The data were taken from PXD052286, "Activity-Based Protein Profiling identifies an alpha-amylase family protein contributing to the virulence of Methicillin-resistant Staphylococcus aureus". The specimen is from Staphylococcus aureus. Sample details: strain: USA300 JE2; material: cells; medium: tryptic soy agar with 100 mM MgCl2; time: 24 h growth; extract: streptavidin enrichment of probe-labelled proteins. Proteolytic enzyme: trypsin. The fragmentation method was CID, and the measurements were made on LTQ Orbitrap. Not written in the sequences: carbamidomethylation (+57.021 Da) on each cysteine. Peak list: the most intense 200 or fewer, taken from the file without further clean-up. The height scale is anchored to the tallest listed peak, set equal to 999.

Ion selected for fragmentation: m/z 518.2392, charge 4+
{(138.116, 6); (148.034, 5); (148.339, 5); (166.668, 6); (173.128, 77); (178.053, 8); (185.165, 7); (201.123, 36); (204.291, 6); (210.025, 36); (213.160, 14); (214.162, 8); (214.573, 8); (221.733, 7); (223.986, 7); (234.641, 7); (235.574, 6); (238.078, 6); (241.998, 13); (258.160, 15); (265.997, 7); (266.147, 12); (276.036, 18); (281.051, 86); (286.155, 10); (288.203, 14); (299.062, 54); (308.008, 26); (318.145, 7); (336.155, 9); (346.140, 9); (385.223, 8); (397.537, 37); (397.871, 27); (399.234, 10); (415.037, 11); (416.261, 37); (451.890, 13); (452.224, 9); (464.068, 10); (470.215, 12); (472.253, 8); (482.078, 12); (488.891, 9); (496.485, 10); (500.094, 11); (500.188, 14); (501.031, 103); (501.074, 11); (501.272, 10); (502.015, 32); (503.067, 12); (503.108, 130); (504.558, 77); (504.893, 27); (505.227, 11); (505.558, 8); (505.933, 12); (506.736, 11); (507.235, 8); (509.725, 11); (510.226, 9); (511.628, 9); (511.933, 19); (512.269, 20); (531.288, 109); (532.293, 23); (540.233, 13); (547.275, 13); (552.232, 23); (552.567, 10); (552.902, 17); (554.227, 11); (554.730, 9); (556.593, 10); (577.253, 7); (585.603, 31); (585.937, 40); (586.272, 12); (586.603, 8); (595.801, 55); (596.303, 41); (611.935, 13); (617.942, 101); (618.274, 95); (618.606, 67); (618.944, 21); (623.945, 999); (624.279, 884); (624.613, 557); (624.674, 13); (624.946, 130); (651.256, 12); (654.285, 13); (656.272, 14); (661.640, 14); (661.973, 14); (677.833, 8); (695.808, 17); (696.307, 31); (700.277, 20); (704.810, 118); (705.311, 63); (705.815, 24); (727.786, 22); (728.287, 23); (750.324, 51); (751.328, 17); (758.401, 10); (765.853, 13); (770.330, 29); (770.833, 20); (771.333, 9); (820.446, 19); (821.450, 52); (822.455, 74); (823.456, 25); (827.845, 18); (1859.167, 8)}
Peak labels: 173.128: a2; 201.123: b2; 266.147: y4++; 288.203: y2; 399.234: y3-NH3; 416.261: y3; 496.485: y16++++; 531.288: y4; 532.293: y4 iso1; 552.232: b14+++; 552.567: b14+++ iso1; 552.902: b14+++ iso2; 556.593: y13+++; 585.603: y14+++; 585.937: y14+++ iso1; 586.272: y14+++ iso2; 586.603: y14+++ iso3; 623.945: y15+++; 624.279: y15+++ iso1; 624.613: y15+++ iso2; 624.946: y15+++ iso3; 654.285: b11++; 661.640: y16+++; 661.973: y16+++ iso1; 695.808: b12-H2O++; 704.810: b12++; 705.311: b12++ iso1; 705.815: b12++ iso2; 765.853: y12++; 770.330: b13++; 770.833: b13++ iso1; 771.333: b13++ iso2; 827.845: b14++
Likeliest peptide: SIDSHWTDHIDTMDQLR
Certainty: confident
Alternatives: nothing close
Backbone bonds with an ion: 10 of 16; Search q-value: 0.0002; Protein match: Protein translocase subunit SecA 1 (secA1, Q99VM2); Organism: Staphylococcus aureus; Precursor neutral mass: 2068.928 Da